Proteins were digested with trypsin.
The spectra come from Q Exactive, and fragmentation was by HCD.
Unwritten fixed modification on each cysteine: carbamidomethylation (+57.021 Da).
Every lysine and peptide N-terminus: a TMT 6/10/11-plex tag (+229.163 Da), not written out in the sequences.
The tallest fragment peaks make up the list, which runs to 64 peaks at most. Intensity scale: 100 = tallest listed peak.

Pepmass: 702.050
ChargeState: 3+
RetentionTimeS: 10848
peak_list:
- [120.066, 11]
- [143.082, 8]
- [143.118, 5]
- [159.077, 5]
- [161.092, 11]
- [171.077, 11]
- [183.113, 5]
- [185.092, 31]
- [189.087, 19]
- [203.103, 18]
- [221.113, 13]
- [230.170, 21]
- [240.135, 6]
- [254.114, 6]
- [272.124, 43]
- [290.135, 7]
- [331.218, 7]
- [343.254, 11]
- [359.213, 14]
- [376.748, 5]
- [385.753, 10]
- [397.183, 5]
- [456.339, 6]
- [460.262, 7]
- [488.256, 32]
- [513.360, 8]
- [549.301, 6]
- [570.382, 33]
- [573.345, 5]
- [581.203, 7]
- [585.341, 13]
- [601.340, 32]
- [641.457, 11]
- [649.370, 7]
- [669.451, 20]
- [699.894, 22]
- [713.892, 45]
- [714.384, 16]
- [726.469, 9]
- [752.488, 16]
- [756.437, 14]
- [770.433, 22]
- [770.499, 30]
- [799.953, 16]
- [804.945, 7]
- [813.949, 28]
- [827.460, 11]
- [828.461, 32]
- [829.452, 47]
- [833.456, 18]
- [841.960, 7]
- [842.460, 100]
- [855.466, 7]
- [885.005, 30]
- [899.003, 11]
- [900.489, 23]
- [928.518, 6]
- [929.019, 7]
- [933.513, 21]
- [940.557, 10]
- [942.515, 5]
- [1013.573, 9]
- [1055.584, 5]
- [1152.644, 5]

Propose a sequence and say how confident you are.
EEIIDAIRQELSGISTT
Confidence: 99%

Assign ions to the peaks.
y1+ (120.066), int ST-CO (161.092), int ST-H2O (171.077), int ST (189.087), y2-H2O+ (203.103), y2+ (221.113), whole tag (230.170), y3-H2O+ (290.135), a1+ (331.218), b1+ (359.213), a2+ (460.262), b2+ (488.256), a3+ (573.345), b8++ (585.341), b3+ (601.340), b9++ (649.370), b10++ (713.892), b11++ (770.433), b12-H2O++ (804.945), b12++ (813.949), b5+ (829.452), b13-H2O++ (833.456), b13++ (842.460), b14++ (899.003), b6+ (900.489), b15-H2O++ (933.513), b15++ (942.515), b7+ (1013.573), b8-NH3+ (1152.644)

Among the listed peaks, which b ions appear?
b1, b2, b3, b5, b6, b7, b8, b9, b10, b11, b12, b13, b14 and b15.